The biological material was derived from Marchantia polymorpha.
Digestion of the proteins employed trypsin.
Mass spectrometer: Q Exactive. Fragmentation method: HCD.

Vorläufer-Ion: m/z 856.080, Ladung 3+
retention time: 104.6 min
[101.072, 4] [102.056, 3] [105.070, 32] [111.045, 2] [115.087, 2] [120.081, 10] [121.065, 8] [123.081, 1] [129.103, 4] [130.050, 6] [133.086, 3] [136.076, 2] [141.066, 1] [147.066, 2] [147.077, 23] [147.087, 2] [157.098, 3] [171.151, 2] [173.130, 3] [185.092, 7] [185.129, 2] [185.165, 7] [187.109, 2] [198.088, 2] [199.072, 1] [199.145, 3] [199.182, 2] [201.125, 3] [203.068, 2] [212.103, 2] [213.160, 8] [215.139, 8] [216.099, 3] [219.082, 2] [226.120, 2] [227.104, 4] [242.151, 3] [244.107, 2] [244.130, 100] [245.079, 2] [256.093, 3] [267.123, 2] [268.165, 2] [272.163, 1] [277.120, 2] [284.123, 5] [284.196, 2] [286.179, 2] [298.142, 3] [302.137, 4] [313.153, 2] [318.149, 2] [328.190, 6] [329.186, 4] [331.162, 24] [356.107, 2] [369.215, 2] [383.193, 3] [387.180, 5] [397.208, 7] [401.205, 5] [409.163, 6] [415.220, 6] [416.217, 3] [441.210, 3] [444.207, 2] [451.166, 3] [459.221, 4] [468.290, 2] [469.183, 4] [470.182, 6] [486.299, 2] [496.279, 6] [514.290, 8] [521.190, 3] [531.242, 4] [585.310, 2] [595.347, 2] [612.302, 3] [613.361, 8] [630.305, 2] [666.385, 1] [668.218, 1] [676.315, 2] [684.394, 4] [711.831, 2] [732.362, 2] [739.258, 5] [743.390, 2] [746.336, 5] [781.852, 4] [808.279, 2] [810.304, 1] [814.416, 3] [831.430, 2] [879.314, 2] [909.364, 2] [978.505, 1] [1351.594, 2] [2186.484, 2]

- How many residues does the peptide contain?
  Number of residues: 24.

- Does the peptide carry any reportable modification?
  Affirmative: oxidation on M8.

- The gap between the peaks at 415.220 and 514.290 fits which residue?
  For a gap of 99.070, the match is valine (V), with residue mass 99.068.

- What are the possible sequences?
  {"VLDSVVAM(+15.99)FEEDASAIVDSLQSPQ": "99%"}

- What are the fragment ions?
  y2 244.130
y3 331.162
y1 147.077
imm F 120.081
b2 213.160
b5 514.290
b6 613.361
a2 185.165
b4-H2O 397.208
int(SP) 185.092
b4 415.220
b5-H2O 496.279
y1-NH3 130.050
b3 328.190
int(DSV-H2O) 284.123
int(DSVV) 401.205
y2-NH3 227.104
b7 684.394
int(DSV) 302.137
imm Q 101.072
y4 459.221
int(QS) 216.099
y4-H2O 441.210
int(SLQS) 416.217
int(FEED) 521.190
int(VV) 199.145
int(SL) 201.125
imm E 102.056
int(SL-CO) 173.130
int(LQ) 242.151
int(SP-CO) 157.098
int(DSLQ) 444.207
b8 831.430
int(VV-CO) 171.151
b6-H2O 595.347
y3-H2O 313.153
y2-H2O 226.120
int(DS) 203.068
int(SVV-H2O) 268.165
int(VAM(+15.99)) 318.149
int(AM(+15.99)) 219.082
int(AI) 185.129
int(QS-H2O) 198.088
int(SVV) 286.179
int(SV) 187.109
int(FE) 277.120
int(ED) 245.079
int(AIV) 284.196
int(SAI) 272.163
b9 978.505
b7-H2O 666.385